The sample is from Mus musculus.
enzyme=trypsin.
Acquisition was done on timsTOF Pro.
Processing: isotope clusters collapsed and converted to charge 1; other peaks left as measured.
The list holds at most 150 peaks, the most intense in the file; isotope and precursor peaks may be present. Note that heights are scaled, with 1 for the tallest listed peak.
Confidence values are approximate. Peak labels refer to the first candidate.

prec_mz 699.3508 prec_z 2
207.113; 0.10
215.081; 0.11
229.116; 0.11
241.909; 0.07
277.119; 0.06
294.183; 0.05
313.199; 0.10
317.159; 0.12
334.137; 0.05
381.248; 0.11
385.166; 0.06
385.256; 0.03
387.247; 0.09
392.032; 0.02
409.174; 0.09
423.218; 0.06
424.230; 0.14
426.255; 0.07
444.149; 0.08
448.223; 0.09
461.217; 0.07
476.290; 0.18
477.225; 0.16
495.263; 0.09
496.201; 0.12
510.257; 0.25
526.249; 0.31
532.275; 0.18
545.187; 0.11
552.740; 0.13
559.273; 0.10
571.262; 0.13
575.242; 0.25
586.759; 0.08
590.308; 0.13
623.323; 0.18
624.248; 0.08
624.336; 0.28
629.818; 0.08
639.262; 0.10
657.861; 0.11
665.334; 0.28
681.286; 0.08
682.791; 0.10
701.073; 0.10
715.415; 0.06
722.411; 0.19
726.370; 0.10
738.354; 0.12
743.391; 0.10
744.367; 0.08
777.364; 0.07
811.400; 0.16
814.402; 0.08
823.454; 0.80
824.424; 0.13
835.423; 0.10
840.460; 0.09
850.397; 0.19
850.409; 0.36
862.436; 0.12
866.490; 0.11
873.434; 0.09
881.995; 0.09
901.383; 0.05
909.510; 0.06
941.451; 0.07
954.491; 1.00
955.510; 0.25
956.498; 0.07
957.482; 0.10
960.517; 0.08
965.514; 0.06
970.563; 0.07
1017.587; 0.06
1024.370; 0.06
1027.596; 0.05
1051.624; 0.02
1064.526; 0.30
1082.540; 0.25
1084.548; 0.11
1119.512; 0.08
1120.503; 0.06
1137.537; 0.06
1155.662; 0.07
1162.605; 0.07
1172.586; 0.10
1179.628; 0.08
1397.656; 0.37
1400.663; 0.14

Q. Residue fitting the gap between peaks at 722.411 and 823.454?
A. The gap amounts to 101.043; the matching residue is threonine (T) at residue mass 101.048.

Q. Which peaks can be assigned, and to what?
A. 423.218 y(3) +FEK | 510.257 y(4) +S | 722.411 y(6) +VL | 823.454 y(7) +T | 954.491 y(8) +M | 1082.540 y(9) +Q | 575.242 b(5) | 1064.526 y(9)-H2O | 957.482 b(9)-H2O

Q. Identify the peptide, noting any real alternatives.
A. SDLQMTVLSFEK (secure)

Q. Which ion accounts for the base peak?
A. Ion: y(8). m/z: 954.491. Corresponds to the last 8 residues (MTVLSFEK), charge 1+.

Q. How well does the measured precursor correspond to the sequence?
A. By calculation the m/z is 699.3527, which means an error of -2.7 ppm.

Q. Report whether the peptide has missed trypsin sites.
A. There are none.

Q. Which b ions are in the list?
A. b5.